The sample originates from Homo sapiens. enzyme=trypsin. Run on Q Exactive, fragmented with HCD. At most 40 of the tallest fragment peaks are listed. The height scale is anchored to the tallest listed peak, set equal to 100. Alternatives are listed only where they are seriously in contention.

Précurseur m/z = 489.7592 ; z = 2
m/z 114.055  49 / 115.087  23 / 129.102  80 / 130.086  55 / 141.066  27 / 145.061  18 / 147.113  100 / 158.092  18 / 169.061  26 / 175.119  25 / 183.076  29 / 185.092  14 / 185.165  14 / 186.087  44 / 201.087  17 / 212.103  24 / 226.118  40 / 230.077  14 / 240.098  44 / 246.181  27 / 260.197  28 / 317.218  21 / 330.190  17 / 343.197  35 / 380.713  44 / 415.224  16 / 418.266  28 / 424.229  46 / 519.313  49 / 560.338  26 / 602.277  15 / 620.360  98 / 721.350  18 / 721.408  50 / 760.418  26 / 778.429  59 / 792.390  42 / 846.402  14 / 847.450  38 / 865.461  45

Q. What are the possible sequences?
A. [Acetyl]-ASGTTTTAVK [0.99]

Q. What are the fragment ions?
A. 147.113 [y1] | 620.360 [y6] | 129.102 [y1-18] | 778.429 [y8] | 130.086 [y1-17] | 721.408 [y7] | 114.055 [b1] | 519.313 [y5] | 424.229 [y9-18^2] | 865.461 [y9] | 380.713 [y8-18^2] | 240.098 [b3-18] | 847.450 [y9-18] | 183.076 [b2-18] | 418.266 [y4] | 246.181 [y2] | 760.418 [y8-18] | 317.218 [y3] | 145.061 [internal SG] | 201.087 [b2]

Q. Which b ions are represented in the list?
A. b1 and b2.

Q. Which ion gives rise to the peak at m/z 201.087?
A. That peak, m/z 201.087, is b2: the first 2 residues (AS), charge 1+.

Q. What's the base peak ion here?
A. The peak at m/z 147.113 is y1: the last residue (K), charge 1+.